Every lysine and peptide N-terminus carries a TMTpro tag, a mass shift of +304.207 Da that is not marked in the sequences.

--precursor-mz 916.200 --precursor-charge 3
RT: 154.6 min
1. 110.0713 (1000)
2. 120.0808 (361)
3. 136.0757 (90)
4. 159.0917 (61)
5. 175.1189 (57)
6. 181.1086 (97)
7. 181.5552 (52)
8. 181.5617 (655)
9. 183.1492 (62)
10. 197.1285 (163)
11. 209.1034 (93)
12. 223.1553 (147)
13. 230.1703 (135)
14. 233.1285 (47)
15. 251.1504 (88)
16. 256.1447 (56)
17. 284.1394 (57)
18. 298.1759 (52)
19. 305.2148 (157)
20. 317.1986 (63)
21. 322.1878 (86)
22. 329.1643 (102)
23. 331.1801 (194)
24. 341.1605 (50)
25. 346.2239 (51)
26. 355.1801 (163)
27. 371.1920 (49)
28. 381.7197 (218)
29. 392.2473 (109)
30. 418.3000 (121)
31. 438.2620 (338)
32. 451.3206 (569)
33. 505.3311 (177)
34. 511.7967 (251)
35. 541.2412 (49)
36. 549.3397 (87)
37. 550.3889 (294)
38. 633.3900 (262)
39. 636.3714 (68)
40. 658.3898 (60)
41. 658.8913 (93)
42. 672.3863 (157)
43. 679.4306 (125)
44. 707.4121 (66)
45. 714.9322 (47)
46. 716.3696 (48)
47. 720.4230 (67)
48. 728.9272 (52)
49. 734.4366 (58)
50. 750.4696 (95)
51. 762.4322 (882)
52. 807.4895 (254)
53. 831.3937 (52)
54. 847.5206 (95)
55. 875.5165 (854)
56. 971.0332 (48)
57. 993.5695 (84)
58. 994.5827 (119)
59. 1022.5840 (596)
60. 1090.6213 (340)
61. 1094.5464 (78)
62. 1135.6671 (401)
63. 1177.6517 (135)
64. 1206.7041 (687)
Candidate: SLQELFLAHILSPWGAEVK
Confidence: 0.99
PTMs: only the fixed ones
Chemical formula: C117[13C]14H206N26[15N]4O33
Share of listed intensity explained: 72%
Taxon: Homo sapiens
Peaks accounted for:
1. 110.0713 (1000) immonium H
2. 120.0808 (361) immonium F
3. 136.0757 (90) none
4. 159.0917 (61) immonium W
5. 175.1189 (57) none
6. 181.1086 (97) int(AH-28)
7. 181.5552 (52) none
8. 181.5617 (655) none
9. 183.1492 (62) none
10. 197.1285 (163) none
11. 209.1034 (93) int(AH)
12. 223.1553 (147) int(HI-28)
13. 230.1703 (135) none
14. 233.1285 (47) none
15. 251.1504 (88) int(HI)
16. 256.1447 (56) int(PW-28)
17. 284.1394 (57) int(PW)
18. 298.1759 (52) int(LSP)
19. 305.2148 (157) whole tag
20. 317.1986 (63) none
21. 322.1878 (86) int(LAH)
22. 329.1643 (102) none
23. 331.1801 (194) none
24. 341.1605 (50) int(PWG)
25. 346.2239 (51) none
26. 355.1801 (163) none
27. 371.1920 (49) int(LQE)
28. 381.7197 (218) none
29. 392.2473 (109) b1
30. 418.3000 (121) none
31. 438.2620 (338) none
32. 451.3206 (569) y1
33. 505.3311 (177) b2
34. 511.7967 (251) none
35. 541.2412 (49) int(PWGAE)
36. 549.3397 (87) none
37. 550.3889 (294) y2
38. 633.3900 (262) b3
39. 636.3714 (68) none
40. 658.3898 (60) none
41. 658.8913 (93) none
42. 672.3863 (157) b9(2+)
43. 679.4306 (125) y3
44. 707.4121 (66) none
45. 714.9322 (47) none
46. 716.3696 (48) none
47. 720.4230 (67) none
48. 728.9272 (52) b10(2+)
49. 734.4366 (58) a4
50. 750.4696 (95) y4
51. 762.4322 (882) b4
52. 807.4895 (254) y5
53. 831.3937 (52) none
54. 847.5206 (95) a5
55. 875.5165 (854) b5
56. 971.0332 (48) none
57. 993.5695 (84) y6
58. 994.5827 (119) a6
59. 1022.5840 (596) b6
60. 1090.6213 (340) y7
61. 1094.5464 (78) none
62. 1135.6671 (401) b7
63. 1177.6517 (135) y8
64. 1206.7041 (687) b8

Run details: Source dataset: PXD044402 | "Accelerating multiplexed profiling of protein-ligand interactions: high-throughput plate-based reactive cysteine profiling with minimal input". In terms of species, the sample is from Homo sapiens. Sample conditions: strain: HEK293T; material: cell lysate; extract: DBIA-labelled cysteine peptides, streptavidin enrichment. Enzyme used for proteolysis: trypsin. The instrument in this experiment was Orbitrap Eclipse; ions were fragmented by HCD.